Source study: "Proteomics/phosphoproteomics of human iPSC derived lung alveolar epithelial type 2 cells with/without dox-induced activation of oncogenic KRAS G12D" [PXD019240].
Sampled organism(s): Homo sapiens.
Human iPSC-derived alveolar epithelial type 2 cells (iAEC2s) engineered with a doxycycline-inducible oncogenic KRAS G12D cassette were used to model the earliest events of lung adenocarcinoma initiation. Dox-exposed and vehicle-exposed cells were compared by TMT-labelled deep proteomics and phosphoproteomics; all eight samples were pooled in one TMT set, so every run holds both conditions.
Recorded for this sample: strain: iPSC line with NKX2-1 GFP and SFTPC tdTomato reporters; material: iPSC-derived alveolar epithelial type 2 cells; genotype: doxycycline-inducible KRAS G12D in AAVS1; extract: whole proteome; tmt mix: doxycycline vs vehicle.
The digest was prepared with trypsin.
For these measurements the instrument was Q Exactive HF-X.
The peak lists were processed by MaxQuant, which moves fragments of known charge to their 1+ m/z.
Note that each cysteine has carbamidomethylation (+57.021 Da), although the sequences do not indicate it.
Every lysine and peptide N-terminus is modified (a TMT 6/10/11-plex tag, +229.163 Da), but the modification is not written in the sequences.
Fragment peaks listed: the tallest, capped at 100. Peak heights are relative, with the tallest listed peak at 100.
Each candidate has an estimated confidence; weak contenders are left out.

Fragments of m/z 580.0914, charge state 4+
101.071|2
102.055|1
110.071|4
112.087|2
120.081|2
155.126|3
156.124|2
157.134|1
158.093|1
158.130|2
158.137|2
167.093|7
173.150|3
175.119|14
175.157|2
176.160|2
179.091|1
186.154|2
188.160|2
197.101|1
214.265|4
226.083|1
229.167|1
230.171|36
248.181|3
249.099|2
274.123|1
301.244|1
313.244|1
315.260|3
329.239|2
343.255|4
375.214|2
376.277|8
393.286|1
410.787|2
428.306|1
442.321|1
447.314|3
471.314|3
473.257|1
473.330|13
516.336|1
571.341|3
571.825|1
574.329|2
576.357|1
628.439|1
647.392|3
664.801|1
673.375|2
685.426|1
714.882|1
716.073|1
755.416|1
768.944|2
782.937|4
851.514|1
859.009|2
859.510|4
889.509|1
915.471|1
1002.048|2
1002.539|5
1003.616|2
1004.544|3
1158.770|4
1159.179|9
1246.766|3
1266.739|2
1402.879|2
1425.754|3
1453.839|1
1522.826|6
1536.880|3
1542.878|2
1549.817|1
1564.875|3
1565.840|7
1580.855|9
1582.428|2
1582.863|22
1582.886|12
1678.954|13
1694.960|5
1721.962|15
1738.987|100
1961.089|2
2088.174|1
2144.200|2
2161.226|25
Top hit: IQSQNDREKLAEAK
ID confidence: 90%
Lower-ranked matches: none
Modifications: only the fixed ones | Monoisotopic mass: 2316.3370 Da | Bond coverage: 7 of 13 | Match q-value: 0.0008 | From protein: Leucine--tRNA ligase, cytoplasmic (LARS1, Q9P2J5) | Organism: Homo sapiens
Assignments: y1 = 376.277, y2 = 447.314, y3 = 576.357, y4 = 647.392, y8 = 1402.879, b1 = 343.255, b2 = 471.314, b6 = 915.471, a1 = 315.260, precursor^2 = 1159.179, immonium Q = 101.071, immonium E = 102.055, immonium R-NH3 = 112.087, whole tag = 230.171